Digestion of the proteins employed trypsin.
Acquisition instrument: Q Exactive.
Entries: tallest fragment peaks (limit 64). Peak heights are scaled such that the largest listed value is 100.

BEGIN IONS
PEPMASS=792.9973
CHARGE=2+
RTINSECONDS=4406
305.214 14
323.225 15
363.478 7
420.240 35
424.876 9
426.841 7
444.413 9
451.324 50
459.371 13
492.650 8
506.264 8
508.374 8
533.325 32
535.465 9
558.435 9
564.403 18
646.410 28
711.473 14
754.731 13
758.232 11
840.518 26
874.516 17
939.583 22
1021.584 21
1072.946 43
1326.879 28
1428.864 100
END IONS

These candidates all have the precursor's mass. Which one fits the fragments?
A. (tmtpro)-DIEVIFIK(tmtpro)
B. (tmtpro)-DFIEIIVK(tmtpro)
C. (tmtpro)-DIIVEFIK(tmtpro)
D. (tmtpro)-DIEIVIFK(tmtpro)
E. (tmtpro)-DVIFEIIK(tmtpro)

(tmtpro)-DIIVEFIK(tmtpro), choice C.

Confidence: 99%
Ion assignments: whole tag 305.214 | b(1) 420.240 | y(1) 451.324 | b(2) 533.325 | y(2) 564.403 | b(3) 646.410 | y(3) 711.473 | y(4) 840.518 | b(5) 874.516 | y(5) 939.583 | b(6) 1021.584